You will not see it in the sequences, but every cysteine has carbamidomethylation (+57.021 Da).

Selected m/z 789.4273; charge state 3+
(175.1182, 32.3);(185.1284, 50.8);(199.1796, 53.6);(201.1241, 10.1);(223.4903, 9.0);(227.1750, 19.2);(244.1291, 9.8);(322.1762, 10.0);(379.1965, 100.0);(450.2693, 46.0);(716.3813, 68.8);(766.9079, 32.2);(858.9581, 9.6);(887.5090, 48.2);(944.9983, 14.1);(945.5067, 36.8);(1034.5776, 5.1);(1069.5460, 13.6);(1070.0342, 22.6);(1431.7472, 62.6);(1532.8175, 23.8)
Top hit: [Gln->pyro-Glu]-QPIGVTAAITPWNFPAAMITRK 90%
Modified residues: cyclisation to pyroglutamate on the N-terminus | Formula: C110H172N28O28S | Cleavages seen: 8 of 21 | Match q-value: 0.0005 | Neutral mass: 2365.260 Da
Ion assignments:
y8 887.5090
y9 1034.5776
y12 1431.7472
y12^2 716.3813
y13 1532.8175
y13^2 766.9079
y15^2 858.9581
y17^2 944.9983
b3 322.1762
b4 379.1965
internal AI 185.1284
internal VT 201.1241
internal TAA 244.1291

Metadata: This one is from Pseudomonas putida KT2440. Conditions of this sample: strain: PaW85 (KT2440 isogenic); material: whole cells; genotype: truA deletion; medium: M9 glucose + casamino acids; time: mid-log phase. The protein sample was treated with trypsin for digestion. Acquisition was done on LTQ Orbitrap XL.